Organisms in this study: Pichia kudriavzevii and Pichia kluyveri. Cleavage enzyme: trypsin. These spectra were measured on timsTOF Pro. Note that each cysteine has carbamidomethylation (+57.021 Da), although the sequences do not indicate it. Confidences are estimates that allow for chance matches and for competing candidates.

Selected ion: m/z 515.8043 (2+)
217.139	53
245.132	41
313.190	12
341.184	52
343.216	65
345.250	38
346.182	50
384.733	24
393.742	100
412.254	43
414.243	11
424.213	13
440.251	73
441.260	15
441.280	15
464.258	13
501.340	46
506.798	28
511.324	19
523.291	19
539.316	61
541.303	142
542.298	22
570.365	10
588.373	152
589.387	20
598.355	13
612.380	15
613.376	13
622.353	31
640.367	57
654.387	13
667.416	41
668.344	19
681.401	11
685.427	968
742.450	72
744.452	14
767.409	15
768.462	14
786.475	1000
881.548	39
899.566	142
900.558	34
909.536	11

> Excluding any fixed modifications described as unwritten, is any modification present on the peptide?
None to report.

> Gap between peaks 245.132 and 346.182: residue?
A residue mass of 101.048, that of threonine (T), matches the observed gap of 101.050.

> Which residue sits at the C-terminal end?
Lysine, written K.

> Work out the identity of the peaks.
- 217.139: a2
- 245.132: b2
- 341.184: int PSGV
- 343.216: y7++
- 345.250: y3
- 346.182: b3
- 384.733: y8-H2O++
- 393.742: y8++
- 440.251: int PSGVV
- 441.280: y9-H2O++
- 501.340: y5
- 506.798: parent-H2O++
- 570.365: y6-H2O
- 588.373: y6
- 667.416: y7-H2O
- 668.344: b7-H2O
- 685.427: y7
- 767.409: b8-H2O
- 768.462: y8-H2O
- 786.475: y8
- 881.548: y9-H2O
- 899.566: y9

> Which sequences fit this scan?
MITPSGVVVK [0.99]

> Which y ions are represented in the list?
y3, y5, y6, y7, y8 and y9.

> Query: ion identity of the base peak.
m/z 786.475: y8, the last 8 residues (TPSGVVVK), charge 1+.